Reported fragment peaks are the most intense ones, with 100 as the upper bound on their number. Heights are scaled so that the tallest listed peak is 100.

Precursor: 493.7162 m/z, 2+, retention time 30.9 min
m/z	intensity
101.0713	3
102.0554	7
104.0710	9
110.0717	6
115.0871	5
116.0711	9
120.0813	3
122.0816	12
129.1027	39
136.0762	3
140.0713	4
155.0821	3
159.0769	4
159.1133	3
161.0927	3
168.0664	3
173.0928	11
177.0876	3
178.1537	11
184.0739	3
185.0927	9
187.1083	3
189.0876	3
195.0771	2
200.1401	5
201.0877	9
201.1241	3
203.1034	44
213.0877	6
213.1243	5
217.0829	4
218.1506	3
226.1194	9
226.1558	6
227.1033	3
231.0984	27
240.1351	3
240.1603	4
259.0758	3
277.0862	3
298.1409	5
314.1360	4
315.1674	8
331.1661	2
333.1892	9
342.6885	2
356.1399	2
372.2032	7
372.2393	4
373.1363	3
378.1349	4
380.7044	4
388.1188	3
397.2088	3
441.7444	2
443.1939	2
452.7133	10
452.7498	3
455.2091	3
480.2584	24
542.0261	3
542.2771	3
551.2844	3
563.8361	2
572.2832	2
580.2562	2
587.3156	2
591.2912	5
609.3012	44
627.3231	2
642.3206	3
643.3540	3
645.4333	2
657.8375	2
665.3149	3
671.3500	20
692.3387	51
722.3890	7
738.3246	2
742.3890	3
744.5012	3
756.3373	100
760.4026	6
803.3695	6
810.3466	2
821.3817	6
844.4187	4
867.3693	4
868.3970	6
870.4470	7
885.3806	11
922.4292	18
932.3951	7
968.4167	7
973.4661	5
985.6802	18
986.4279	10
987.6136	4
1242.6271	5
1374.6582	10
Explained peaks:
177.0876: y2+
333.1892: y3+
480.2584: y4+
609.3012: y5+
756.3373: y6+
885.3806: y7+
443.1939: y7++
231.0984: b2+
378.1349: b3+
810.3466: b6+
159.0769: y2-H2O+
591.2912: y5-H2O+
692.3387: y6-CH4SO+
738.3246: y6-H2O+
821.3817: y7-CH4SO+
867.3693: y7-H2O+
213.0877: b2-H2O+
314.1360: b3-CH4SO+
203.1034: a2+
986.4279: parent+
580.2562: internal M(+15.99)EFR
102.0554: immonium E
120.0813: immonium F
Peptide: TEM(+15.99)EFRSA (99%)
Calculated monoisotopic mass: 985.4175 Da; Precursor error: +0.4 ppm; Neutral mass: 985.418 Da

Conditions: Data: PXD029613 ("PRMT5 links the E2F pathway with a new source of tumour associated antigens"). The sample was obtained from Homo sapiens. Recorded for this sample: strain: HCT116; material: colon cancer cells. The experiment did not involve protease digestion of the sample. For these measurements the instrument was Orbitrap Fusion Lumos.